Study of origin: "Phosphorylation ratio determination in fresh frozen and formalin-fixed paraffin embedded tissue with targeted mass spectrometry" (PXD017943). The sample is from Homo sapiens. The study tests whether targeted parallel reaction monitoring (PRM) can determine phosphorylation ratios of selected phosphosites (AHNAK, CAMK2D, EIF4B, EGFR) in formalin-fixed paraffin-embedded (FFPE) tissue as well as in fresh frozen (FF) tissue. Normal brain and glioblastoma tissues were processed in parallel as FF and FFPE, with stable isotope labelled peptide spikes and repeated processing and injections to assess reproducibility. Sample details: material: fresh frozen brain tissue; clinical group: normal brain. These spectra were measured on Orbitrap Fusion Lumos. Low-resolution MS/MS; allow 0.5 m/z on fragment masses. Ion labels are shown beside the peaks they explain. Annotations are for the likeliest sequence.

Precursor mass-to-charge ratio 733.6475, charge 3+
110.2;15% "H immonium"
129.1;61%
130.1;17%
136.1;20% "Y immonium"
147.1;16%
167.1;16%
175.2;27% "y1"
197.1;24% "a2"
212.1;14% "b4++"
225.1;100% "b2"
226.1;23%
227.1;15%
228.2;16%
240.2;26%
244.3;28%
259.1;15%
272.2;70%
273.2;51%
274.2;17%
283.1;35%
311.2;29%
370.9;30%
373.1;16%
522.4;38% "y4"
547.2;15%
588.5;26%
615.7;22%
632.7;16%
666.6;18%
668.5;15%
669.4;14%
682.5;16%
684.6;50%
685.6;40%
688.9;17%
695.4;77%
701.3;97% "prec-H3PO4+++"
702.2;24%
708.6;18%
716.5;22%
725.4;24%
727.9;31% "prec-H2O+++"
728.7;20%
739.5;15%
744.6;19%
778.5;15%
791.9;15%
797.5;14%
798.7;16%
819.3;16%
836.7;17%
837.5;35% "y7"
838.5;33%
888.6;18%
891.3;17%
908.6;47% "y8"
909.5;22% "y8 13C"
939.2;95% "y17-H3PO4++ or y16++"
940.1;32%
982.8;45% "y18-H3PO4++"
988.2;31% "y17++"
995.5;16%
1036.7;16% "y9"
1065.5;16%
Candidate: HSPTEDEES(ph)AKAEADAYIR
Estimated confidence: 0.90
Other contenders: HSPT(ph)EDEESAKAEADAYIR (confidence 0.05)
Molecular formula: C88H136N25O39P; Explained intensity: 36%; Bonds covered: 7 of 18; Taxon: Homo sapiens